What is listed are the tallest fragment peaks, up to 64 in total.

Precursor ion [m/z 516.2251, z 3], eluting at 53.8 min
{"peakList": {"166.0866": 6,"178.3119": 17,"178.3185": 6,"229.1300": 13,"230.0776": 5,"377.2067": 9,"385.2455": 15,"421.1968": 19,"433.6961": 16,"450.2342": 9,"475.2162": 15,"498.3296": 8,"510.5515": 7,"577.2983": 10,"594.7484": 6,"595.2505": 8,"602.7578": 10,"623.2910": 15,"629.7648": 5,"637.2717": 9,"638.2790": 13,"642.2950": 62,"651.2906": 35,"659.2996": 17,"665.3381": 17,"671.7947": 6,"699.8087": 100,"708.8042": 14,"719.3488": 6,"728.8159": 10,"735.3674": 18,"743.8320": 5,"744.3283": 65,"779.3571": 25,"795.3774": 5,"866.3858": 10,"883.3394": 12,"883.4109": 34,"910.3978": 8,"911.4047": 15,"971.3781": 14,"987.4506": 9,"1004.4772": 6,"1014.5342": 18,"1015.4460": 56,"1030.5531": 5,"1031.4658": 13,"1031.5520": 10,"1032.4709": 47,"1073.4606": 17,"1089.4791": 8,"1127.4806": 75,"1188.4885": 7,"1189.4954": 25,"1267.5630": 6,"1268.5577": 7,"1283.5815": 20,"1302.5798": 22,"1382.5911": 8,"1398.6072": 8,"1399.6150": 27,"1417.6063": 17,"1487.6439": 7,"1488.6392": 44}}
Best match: NDLDYMDSRRDF
Confidence: firm
Monoisotopic mass: 1545.6518 Da
Matched intensity: 54%
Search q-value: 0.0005
Source protein: Lysosomal alpha-glucosidase (GAA, P10253)
Location: 403-414
Neutral mass: 1545.653 Da
Stretches of unproven order: D7-S8
Marked peaks: 166.0866 is y1 | 230.0776 is b2 | 421.1968 is z3 | 475.2162 is c4 | 510.5515 is p-NH3^3+ | 577.2983 is z4 | 594.7484 is z9^2+ | 595.2505 is z9^2+ isotope | 602.7578 is y9^2+ | 637.2717 is c5-H | 638.2790 is c5 | 642.2950 is c10^2+ | 651.2906 is z10^2+ | 659.2996 is y10^2+ | 665.3381 is z5+H | 699.8087 is c11^2+ | 708.8042 is z11^2+ | 779.3571 is z6 | 795.3774 is y6 | 883.3394 is c7-H | 910.3978 is z7 | 911.4047 is z7+H | 971.3781 is c8 | 1073.4606 is z8 | 1089.4791 is y8 | 1127.4806 is c9 | 1188.4885 is z9 | 1189.4954 is z9+H | 1283.5815 is c10 | 1302.5798 is z10+H | 1398.6072 is c11 | 1417.6063 is z11+H

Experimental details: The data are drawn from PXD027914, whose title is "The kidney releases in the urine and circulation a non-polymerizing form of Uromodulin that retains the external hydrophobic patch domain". Sampled organism(s): Homo sapiens. Experimental condition: method: Orbitrap Fusion Lumos, chymotrypsin digest, EThcD. Enzymatic digestion was performed using chymotrypsin. These are EThcD spectra.